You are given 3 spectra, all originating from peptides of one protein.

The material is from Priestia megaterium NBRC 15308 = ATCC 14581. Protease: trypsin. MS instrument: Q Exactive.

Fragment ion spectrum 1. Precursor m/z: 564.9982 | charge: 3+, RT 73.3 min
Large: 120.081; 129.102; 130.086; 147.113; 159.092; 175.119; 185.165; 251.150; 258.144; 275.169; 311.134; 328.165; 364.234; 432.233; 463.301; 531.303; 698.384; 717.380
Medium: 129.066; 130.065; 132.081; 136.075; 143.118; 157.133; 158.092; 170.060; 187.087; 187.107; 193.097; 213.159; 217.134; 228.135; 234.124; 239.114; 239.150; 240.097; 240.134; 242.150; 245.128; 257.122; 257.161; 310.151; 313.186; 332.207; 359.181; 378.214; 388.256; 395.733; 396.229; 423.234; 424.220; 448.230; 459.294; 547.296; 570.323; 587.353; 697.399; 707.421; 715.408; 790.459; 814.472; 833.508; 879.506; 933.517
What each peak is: 364.234 (b3), 185.165 (internal-IV-28), 251.150 (b2), 463.301 (b4), 120.081 (imm(F)), 129.102 (y1-18), 258.144 (y2-17), 698.384 (y6-17), 147.113 (y1), 130.086 (y1-17), 275.169 (y2), 879.506 (b8), 570.323 (y5-17), 257.161 (y2-18), 213.159 (internal-IV), 790.459 (y14^2), 707.421 (b6), 459.294 (y4), 388.256 (y3), 715.408 (y6), 242.150 (internal-IQ), 814.472 (y7), 257.122 (internal-QQ), 245.128 (internal-PF), 228.135 (internal-VQ), 395.733 (b7-18^2), 587.353 (y5), 217.134 (internal-PF-28), 313.186 (internal-QAI)
Top candidate: LHIVPFTAVQQAIQK
Match probability: 99%

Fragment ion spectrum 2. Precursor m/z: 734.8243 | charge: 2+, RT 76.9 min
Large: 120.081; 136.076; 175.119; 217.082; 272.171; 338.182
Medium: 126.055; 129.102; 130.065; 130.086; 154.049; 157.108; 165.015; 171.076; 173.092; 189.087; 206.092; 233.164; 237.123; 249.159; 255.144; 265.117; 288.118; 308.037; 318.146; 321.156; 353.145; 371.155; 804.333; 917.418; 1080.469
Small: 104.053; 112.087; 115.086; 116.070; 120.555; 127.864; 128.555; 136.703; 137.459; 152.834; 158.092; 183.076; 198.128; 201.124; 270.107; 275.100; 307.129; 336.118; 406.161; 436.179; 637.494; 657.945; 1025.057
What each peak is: 338.182 (y2), 217.082 (b2), 120.081 (imm(F)), 136.076 (imm(Y)), 175.119 (y1), 189.087 (a2), 804.333 (y6), 917.418 (y7), 288.118 (b3), 321.156 (y2-17), 237.123 (internal-TY-28), 371.155 (b4-18), 173.092 (internal-AT), 318.146 (internal-ITC), 157.108 (y1-18), 265.117 (internal-TY), 158.092 (y1-17), 270.107 (b3-18), 112.087 (imm(R-17)), 436.179 (y3-17)
Top candidate: SEATYITCFDYR
Match probability: 99%

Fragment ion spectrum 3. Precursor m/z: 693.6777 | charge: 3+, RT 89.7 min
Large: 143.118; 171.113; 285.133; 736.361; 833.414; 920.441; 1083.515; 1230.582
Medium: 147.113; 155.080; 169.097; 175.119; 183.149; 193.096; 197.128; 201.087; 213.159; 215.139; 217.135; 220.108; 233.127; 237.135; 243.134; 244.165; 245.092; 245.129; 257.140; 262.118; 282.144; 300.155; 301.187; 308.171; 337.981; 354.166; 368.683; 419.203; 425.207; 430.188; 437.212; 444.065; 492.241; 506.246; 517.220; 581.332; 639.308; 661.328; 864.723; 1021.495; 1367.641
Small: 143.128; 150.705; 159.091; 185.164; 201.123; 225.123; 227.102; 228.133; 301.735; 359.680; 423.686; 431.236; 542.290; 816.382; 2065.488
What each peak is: 143.118 (a2), 833.414 (y7), 1230.582 (y10), 1083.515 (y9), 171.113 (b2), 736.361 (y6), 920.441 (y8), 285.133 (internal-HF), 175.119 (y1), 217.135 (internal-PF-28), 1367.641 (y11), 300.155 (b3), 215.139 (internal-LE-28), 257.140 (internal-HF-28), 243.134 (internal-LE), 245.129 (internal-PF), 492.241 (y4), 308.171 (internal-AVH), 639.308 (y5), 201.087 (internal-EA), 237.135 (internal-VH), 282.144 (b3-18), 368.683 (y6^2), 437.212 (internal-EAVH), 225.123 (internal-LE-18), 816.382 (y7-17), 359.680 (y6-18^2)
Top candidate: GLEIEAVHFYSPPFTSER
Match probability: 99%

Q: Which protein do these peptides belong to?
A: Probable tRNA sulfurtransferase (thiI, A0A0B6AMI7).

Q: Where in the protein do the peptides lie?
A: SEATYITCFDYR (156-167), GLEIEAVHFYSPPFTSER (201-218), LHIVPFTAVQQAIQK (239-253).

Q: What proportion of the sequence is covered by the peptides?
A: Residues covered: 45; residues in the protein: 403; coverage: 11%.